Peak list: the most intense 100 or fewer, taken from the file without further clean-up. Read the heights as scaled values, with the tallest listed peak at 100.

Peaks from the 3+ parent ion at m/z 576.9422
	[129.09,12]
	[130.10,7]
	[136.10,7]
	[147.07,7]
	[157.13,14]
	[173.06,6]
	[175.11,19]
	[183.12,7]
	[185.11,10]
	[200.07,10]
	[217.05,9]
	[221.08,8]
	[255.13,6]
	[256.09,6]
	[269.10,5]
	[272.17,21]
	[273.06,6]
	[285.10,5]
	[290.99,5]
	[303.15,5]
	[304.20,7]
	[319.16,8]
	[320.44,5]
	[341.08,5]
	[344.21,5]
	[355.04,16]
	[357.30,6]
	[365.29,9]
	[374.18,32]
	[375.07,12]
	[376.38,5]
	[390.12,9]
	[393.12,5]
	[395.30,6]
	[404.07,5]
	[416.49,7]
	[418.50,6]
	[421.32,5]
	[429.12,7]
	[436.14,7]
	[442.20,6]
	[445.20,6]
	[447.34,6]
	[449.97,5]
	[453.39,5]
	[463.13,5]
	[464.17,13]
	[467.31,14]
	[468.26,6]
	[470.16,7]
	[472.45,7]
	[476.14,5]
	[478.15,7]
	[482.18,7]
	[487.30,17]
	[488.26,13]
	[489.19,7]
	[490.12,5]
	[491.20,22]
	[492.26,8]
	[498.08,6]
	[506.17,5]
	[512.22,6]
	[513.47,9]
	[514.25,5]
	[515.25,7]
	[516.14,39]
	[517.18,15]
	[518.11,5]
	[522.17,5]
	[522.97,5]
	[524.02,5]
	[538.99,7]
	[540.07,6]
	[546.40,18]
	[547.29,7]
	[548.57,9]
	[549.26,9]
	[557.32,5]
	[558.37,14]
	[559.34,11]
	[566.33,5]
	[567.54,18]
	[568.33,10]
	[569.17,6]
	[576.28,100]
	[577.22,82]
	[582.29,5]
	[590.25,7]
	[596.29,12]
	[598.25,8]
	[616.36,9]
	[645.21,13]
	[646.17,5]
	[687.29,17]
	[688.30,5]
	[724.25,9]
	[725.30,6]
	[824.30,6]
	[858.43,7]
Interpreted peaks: 175.11 [y(1)]; 319.16 [y(3)]; 390.12 [y(4)]; 491.20 [y(5)]; 590.25 [y(6)]; 687.29 [y(7)]; 344.21 [y(7)++]; 858.43 [y(9)]; 567.54 [y(11)++]; 304.20 [b(2)]; 467.31 [b(3)]; 596.29 [b(4)]; 724.25 [b(5)]; 157.13 [y(1)-H2O]; 129.09 [a(1)]; 136.10 [imm Y]; 468.26 [b(3) M+1]; 492.26 [y(5) M+1]; 688.30 [y(7) M+1]
Call: RFYEQM[+15.9949]NGPVTAGSR
Probability: 0.99
Not ruled out: none in contention
Monoisotopic mass: 1727.8050 Da; Residues the ladder does not order: R1-F2, N7-G8, G13-S14

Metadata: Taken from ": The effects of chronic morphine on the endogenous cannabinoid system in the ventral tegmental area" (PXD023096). Source organism: Rattus norvegicus. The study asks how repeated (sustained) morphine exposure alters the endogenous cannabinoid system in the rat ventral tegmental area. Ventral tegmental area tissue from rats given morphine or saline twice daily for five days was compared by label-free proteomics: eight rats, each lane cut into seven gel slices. Recorded for this sample: strain: Sprague Dawley; material: ventral tegmental area tissue; extract: RIPA lysate, SDS-PAGE in-gel trypsin digest. MS/MS acquired on Orbitrap Fusion Lumos. Fragment masses are of low resolution, good to about 0.5 m/z.